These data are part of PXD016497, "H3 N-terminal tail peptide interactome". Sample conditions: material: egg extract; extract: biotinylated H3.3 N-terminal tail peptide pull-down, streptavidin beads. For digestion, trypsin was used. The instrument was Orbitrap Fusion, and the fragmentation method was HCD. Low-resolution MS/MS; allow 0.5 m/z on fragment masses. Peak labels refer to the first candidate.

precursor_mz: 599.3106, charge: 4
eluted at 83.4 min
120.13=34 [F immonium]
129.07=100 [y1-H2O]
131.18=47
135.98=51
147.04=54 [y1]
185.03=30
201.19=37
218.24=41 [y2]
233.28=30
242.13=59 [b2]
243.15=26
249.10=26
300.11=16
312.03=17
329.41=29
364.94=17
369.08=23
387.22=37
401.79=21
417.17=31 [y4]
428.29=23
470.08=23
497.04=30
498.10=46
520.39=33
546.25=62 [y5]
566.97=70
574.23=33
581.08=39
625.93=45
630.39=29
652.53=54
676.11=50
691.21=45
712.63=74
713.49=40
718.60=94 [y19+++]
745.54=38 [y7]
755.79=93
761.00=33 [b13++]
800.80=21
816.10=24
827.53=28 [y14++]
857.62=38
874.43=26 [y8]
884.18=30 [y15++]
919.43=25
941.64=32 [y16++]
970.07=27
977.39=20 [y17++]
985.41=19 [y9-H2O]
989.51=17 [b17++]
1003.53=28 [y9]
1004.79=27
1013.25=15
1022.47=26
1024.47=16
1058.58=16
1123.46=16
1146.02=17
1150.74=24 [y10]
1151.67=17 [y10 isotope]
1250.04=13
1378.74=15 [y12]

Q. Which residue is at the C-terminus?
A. Lysine, written K.

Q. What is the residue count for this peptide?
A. Length: 21 residues.

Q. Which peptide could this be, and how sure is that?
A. {"LQEAADLFKEVFEEAKEAQAK": 0.99}

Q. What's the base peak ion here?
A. The ion at m/z 129.07 is y1-H2O, corresponding to the last residue (K), charge 1+ after loss of water.

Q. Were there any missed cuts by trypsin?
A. 2 left uncut: after K9 and K16.